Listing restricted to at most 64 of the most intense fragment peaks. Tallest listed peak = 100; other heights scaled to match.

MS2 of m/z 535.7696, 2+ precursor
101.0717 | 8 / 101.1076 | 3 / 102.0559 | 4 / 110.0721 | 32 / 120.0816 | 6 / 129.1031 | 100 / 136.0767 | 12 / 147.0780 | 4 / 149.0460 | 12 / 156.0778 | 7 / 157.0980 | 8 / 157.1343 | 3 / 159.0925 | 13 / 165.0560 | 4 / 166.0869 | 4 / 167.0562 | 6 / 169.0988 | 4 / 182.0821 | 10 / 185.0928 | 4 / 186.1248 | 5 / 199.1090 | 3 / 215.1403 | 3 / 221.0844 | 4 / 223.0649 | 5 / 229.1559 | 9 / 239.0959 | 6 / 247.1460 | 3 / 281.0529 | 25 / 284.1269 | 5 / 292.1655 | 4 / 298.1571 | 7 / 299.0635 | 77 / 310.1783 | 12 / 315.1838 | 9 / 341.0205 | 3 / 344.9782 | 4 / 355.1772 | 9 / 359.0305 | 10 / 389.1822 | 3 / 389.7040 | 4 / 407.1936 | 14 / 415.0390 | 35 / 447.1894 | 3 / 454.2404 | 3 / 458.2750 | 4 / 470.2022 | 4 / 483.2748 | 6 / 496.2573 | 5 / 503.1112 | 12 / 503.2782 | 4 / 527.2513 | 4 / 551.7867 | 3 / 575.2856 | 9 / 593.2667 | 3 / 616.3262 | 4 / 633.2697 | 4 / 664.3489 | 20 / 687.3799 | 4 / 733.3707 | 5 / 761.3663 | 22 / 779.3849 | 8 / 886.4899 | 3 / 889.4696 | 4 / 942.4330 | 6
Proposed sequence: KYDPAWKY (near certain)
Mods: none | Chemical formula: C53H71N11O13 | Theoretical neutral mass: 1069.5233 Da | Error: +1.3 ppm | Matched intensity: 27% | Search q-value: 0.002 | Source protein: Gastricsin (PGC, P20142) | Residues: 47-54 | Organism: Homo sapiens | Measured neutral mass: 1069.525 Da | Termini: one end was not made by the enzyme | Order taken from the database: P4-A5
Marked peaks:
101.1076 → a1+
136.0767 → imm. Y
159.0925 → imm. W
182.0821 → y1+
284.1269 → int DPA
292.1655 → b2+
310.1783 → y2+
355.1772 → int PAW
389.1822 → b3-H2O+
407.1936 → b3+
447.1894 → int YDPA
470.2022 → int DPAW
483.2748 → int PAWK
496.2573 → y3+
575.2856 → b5+
664.3489 → y5+
733.3707 → a6+
761.3663 → b6+
779.3849 → y6+
889.4696 → b7+
942.4330 → y7+

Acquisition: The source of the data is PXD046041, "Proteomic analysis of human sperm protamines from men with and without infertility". In terms of species, the sample is from Homo sapiens. Experimental condition: material: sperm; extract: acid-extracted protamines, gel bands of protamine 1 and 2. Protease used: chymotrypsin. Acquired on Orbitrap Fusion Lumos.